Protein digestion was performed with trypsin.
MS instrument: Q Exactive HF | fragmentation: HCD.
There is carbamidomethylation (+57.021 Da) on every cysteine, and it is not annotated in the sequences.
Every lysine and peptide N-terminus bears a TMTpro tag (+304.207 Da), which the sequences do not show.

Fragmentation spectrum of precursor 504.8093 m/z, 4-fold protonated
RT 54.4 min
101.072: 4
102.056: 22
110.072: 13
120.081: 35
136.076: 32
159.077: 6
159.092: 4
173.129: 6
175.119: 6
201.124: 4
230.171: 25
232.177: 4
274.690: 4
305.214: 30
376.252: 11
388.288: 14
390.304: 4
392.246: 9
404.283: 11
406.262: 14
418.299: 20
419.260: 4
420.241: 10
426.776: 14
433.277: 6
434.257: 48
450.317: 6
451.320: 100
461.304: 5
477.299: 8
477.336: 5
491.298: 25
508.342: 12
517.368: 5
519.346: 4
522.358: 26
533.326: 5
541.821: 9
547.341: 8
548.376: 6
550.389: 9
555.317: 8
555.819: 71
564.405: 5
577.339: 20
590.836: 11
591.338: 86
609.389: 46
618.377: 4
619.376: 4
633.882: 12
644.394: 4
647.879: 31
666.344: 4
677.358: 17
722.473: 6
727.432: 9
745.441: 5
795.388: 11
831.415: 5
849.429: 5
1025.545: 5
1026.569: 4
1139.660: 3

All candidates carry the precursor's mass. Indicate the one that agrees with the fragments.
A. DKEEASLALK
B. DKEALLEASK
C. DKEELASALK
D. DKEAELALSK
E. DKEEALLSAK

Option E, DKEEALLSAK. Matched b and y ion counts: 7 for A, 5 for B, 8 for C, 7 for D and 10 for E.

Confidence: 99%
Ions assigned: 451.320 -> y1; 522.358 -> y2; 609.389 -> y3; 722.473 -> y4; 420.241 -> b1; 426.776 -> b2++; 491.298 -> b3++; 555.819 -> b4++; 591.338 -> b5++; 647.879 -> b6++; 392.246 -> a1; 159.077 -> int SA; 173.129 -> int LS-CO; 201.124 -> int LS; 102.056 -> E immonium; 305.214 -> whole tag